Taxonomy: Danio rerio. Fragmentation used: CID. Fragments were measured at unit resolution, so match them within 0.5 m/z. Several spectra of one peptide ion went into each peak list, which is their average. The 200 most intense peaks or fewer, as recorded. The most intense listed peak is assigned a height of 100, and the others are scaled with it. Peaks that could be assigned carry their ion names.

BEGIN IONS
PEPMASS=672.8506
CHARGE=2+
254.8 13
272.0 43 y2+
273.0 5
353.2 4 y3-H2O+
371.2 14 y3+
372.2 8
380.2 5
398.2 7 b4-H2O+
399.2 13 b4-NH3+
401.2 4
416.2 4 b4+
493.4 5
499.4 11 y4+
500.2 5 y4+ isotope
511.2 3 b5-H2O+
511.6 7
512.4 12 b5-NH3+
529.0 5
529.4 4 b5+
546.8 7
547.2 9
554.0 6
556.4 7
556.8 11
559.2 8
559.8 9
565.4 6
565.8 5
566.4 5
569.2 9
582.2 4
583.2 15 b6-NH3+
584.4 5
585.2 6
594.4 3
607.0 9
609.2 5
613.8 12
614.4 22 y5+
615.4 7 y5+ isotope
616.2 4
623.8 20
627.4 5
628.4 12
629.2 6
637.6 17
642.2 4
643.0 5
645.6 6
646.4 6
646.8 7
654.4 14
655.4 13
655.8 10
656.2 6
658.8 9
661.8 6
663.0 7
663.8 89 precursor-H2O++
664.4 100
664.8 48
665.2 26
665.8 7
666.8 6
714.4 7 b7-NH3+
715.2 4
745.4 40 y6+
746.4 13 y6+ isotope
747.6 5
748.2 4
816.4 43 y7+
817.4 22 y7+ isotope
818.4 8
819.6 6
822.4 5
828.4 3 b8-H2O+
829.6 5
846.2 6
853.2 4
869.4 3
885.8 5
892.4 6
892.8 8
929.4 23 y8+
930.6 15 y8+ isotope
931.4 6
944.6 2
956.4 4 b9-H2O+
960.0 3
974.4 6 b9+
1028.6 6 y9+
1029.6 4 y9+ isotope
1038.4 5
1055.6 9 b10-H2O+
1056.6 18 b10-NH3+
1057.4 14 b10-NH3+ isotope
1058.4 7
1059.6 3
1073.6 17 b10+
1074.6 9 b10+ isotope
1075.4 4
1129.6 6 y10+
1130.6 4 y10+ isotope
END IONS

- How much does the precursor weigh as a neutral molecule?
  1343.687 Da, which is the difference m/z − 1.00728 multiplied by 2.

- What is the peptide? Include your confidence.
  QSTVLAMDQVPR, 0.99

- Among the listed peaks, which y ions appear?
  y2, y3, y4, y5, y6, y7, y8, y9 and y10.

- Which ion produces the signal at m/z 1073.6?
  m/z 1073.6 represents b10+, namely the first 10 residues (QSTVLAMDQV), charge 1+.